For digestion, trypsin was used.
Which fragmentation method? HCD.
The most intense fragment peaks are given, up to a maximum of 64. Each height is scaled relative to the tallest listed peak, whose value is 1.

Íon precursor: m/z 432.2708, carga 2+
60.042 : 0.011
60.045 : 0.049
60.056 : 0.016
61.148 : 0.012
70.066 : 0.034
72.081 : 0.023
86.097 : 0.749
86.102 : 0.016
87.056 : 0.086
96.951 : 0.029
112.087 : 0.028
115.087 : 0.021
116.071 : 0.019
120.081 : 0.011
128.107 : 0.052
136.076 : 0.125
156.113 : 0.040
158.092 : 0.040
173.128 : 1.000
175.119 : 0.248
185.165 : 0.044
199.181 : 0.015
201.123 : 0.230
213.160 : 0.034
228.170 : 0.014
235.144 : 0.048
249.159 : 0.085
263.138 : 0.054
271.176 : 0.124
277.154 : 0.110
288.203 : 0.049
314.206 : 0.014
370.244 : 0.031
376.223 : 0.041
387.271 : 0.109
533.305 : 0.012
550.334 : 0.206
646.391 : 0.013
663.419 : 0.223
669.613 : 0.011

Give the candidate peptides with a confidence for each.
SLLYVIR
Probability: 0.99
Other contenders: none close

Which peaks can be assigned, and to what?
a1 at 60.045, imm. V at 72.081, imm. L/I at 86.097, imm. R-NH3 at 112.087, imm. Y at 136.076, y1-NH3 at 158.092, a2 at 173.128, y1 at 175.119, internal VI-CO at 185.165, b2 at 201.123, internal VI at 213.160, internal YV-CO at 235.144, internal LY-CO at 249.159, internal YV at 263.138, y2-NH3 at 271.176, internal LY at 277.154, y2 at 288.203, b3 at 314.206, y3-NH3 at 370.244, internal LYV at 376.223, y3 at 387.271, y4-NH3 at 533.305, y4 at 550.334, y5-NH3 at 646.391, y5 at 663.419